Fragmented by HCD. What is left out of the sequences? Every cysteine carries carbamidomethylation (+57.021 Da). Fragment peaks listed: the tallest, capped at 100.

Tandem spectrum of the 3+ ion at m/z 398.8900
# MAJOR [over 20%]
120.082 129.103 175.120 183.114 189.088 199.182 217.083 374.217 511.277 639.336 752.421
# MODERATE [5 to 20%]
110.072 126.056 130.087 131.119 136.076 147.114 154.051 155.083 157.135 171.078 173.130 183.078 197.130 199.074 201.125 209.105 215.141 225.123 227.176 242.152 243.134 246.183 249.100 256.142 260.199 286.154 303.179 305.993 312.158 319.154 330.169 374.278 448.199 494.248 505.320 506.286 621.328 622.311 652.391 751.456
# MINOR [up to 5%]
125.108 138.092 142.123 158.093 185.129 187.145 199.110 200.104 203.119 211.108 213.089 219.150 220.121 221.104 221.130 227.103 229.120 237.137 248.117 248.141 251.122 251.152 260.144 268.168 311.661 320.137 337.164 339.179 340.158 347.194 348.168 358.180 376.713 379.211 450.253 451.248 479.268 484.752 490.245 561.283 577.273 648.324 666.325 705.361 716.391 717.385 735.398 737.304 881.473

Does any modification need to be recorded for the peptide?
The answer is no.

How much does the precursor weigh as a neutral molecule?
1193.648 Da = 3 × (m/z − 1.00728).

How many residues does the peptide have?
Residue count: 10.

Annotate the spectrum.
y1 at 175.12, y2 at 303.18, y3 at 374.22, y4 at 511.28, y4(2+) at 256.14, y5 at 639.34, y6 at 752.42, y6(2+) at 376.71, y8(2+) at 484.75, b2 at 227.18, y1-NH3 at 158.09, y2-NH3 at 286.15, y4-NH3 at 494.25, y5-NH3 at 622.31, y5-NH3(2+) at 311.66, y6-NH3 at 735.40, a2 at 199.18, int(LS-CO) at 173.13, int(LS-H2O) at 183.11, int(SE-CO) at 189.09, int(SE-H2O) at 199.07, int(AQ) at 200.10, int(LS) at 201.13, int(HA) at 209.11, int(EL-CO) at 215.14, int(SE) at 217.08, int(EL-H2O) at 225.12, int(LQ) at 242.15, int(EL) at 243.13, int(LSE-H2O) at 312.16, int(LSE) at 330.17, int(QHA) at 337.16, int(LQH) at 379.21, imm. H at 110.07

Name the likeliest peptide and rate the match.
LLSELQHAQR (0.90)

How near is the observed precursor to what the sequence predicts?
By calculation the m/z is 398.8912, which means an error of -2.9 ppm.

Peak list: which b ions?
b2.

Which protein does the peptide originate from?
Guanylate-binding protein 5 (GBP5, Q96PP8), residues 566 to 575.